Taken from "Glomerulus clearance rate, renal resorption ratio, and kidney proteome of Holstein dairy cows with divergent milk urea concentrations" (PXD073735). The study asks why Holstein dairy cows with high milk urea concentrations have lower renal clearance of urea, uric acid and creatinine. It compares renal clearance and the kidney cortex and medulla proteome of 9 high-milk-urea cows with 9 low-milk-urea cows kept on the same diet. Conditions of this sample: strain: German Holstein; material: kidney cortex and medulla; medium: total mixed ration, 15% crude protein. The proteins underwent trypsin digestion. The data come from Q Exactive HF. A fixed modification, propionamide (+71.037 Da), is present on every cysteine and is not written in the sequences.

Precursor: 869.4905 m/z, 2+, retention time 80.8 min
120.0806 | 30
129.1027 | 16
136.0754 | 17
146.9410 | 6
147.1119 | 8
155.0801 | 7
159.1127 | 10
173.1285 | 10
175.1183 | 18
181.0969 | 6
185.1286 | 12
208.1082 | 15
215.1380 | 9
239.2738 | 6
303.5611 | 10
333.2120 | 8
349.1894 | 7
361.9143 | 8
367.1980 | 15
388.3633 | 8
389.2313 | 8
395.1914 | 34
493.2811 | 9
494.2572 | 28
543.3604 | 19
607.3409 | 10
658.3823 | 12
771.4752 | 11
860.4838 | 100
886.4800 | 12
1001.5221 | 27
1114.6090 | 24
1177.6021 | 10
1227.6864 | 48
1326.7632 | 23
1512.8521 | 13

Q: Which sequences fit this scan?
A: QPSVVLLDDLDLVVGR 99%

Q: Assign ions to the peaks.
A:
175.12  y1
543.36  y5
658.38  y6
771.48  y7
1001.52  y9
1114.61  y10
1227.69  y11
1326.76  y12
1512.85  y14
208.11  b2-18
395.19  b4-17
493.28  b5-18
494.26  b5-17
607.34  b6-17
1177.60  b11-18
860.48  p-18(2+)

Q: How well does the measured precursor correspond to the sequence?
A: Theoretical m/z = 869.4909, thus error = -0.5 ppm.